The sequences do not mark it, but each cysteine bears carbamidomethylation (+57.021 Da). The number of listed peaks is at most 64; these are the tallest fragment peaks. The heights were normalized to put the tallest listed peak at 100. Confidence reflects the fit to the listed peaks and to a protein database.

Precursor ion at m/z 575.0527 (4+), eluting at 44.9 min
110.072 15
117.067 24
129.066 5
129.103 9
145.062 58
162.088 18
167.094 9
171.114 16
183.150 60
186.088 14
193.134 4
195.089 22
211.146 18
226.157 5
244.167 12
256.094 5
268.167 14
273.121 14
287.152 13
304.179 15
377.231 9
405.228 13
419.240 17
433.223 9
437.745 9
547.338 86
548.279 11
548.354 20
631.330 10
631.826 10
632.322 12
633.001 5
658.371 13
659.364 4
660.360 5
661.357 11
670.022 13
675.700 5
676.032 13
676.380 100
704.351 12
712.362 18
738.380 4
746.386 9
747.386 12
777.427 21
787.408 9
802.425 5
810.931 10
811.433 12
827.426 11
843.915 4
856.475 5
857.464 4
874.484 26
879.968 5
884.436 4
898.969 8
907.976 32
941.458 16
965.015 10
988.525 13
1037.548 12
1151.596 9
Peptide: SGQPLGHSFRLENPTEFRPK, firm
Mods: none | Molecular formula: C102H157N31O30 | Precursor error: +4.5 ppm | Share of listed intensity explained: 70% | Bonds covered: 10 of 19 | Protein: Serine/threonine-protein kinase ULK4 (ULK4, Q96C45) | Location: 328-347 | Taxon: Homo sapiens | Precursor neutral mass: 2296.182 Da
Assignments: imm H at 110.072 | a_2 at 117.067 | y_1-H2O at 129.103 | b_2 at 145.062 | GH-CO internal at 167.094 | LG internal at 171.114 | PL-CO internal at 183.150 | GQ internal at 186.088 | GH internal at 195.089 | PL internal at 211.146 | y_2-H2O at 226.157 | y_2 at 244.167 | b_3-NH3 at 256.094 | PLG internal at 268.167 | b_3 at 273.121 | FR internal at 304.179 | PLGH internal at 405.228 | EFR internal at 433.223 | y_7^2 at 437.745 | y_4 at 547.338 | y_5-H2O at 658.371 | y_17^3 at 675.700 | y_5 at 676.380 | b_13^2 at 712.362 | y_6 at 777.427 | y_13-NH3^2 at 802.425 | y_13^2 at 810.931 | y_13^2 isotope at 811.433 | y_7-H2O at 856.475 | y_7-NH3 at 857.464 | y_7 at 874.484 | y_15-H2O^2 at 898.969 | y_15^2 at 907.976 | y_8 at 988.525

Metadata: Organism of origin: Homo sapiens. Proteins were digested with trypsin. Fragmentation by HCD.